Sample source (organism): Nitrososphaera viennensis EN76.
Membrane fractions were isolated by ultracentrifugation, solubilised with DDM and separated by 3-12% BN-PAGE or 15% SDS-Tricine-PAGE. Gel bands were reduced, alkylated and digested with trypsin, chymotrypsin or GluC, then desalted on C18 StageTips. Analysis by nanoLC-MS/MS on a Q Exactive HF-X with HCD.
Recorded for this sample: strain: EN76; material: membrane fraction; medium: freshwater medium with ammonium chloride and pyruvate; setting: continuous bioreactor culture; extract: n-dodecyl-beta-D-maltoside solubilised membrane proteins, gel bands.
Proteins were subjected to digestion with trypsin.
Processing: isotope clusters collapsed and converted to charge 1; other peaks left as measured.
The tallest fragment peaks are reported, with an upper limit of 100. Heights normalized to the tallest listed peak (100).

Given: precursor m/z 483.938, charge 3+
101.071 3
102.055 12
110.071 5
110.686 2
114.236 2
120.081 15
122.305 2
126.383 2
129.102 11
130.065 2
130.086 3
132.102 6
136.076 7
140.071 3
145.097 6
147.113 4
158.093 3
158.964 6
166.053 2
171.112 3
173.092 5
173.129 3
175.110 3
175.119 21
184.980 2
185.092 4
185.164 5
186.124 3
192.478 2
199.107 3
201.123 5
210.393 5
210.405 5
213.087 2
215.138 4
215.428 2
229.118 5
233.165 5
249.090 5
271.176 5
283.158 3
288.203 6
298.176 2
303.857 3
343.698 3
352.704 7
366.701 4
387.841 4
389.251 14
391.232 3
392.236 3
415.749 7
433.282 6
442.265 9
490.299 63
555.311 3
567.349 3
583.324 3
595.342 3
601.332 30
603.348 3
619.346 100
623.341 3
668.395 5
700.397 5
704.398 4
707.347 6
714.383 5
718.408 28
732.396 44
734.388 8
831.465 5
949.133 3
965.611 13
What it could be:
- M[Oxidation]TKLELVETTLR | 99%
Modified residues: oxidation on M1
Elemental formula: C62H112N16O21S
Calculated mass: 1448.7909 Da
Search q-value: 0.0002
From protein: Uncharacterized protein (NVIE_017570, A0A060HLC3)
Position in protein: 271-282
Precursor neutral mass: 1448.792 Da
Assignments:
102.06 imm(E)
158.09 y1-NH3
175.12 y1
185.09 b2-CH4SO
186.12 y3-H2O^2
201.12 int VE-CO
215.14 int TL
229.12 int VE
249.09 b2
271.18 y2-NH3
288.20 y2
366.70 b6^2
389.25 y3
490.30 y4
555.31 b5-CH4SO
601.33 y5-H2O
619.35 y5
668.40 b6-CH4SO
700.40 y6-H2O
704.40 a6
714.38 b6-H2O
718.41 y6
732.40 b6
831.47 b7